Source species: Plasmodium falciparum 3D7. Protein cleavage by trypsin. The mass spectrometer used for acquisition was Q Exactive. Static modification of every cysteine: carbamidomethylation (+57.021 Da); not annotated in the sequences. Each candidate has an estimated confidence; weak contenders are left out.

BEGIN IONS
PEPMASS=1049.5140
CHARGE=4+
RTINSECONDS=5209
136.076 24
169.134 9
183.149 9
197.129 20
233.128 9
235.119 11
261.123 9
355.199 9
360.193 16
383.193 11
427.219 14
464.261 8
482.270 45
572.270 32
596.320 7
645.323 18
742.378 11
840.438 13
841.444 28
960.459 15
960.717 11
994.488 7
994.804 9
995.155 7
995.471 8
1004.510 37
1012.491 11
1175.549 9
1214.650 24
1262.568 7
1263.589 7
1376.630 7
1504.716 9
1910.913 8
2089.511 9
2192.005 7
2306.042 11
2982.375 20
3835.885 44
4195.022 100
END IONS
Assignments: Imm-Y at 136.076, a2 at 169.134, b2 at 197.129, y4-NH3++ at 233.128, PH internal at 235.119, PY internal at 261.123, b3 at 360.193, PN(deam)GI internal at 383.193, PLTD internal at 427.219, y4-H2O at 464.261, y4 at 482.270, b5 at 572.270, y5 at 596.320, PN(deam)GIVY internal at 645.323, b7 at 742.378, y7 at 840.438, b8 at 841.444, y27+++ at 994.488, y9-NH3 at 995.471, b9 at 1004.510, y9 at 1012.491, y10 at 1175.549, b11 at 1214.650, y11 at 1262.568, y12 at 1376.630, y13 at 1504.716, y35 at 3835.885
Candidates, best first:
  VPYPN(deam)GIVYPLPLTDIHNSLAADNDKNSYGDLMNPHTK, 85%
Error: -2.4 ppm
Intensity explained: 67%
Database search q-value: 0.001
Source protein: Merozoite surface protein 1 (MSP1, Q8I0U8)
Location: 419-456
Species: Plasmodium falciparum
Order not shown by the fragments: V1-P2, P4-N5, G6-I7, P10-L11, P12-D25, G30-D31, L32-M33, P35-K38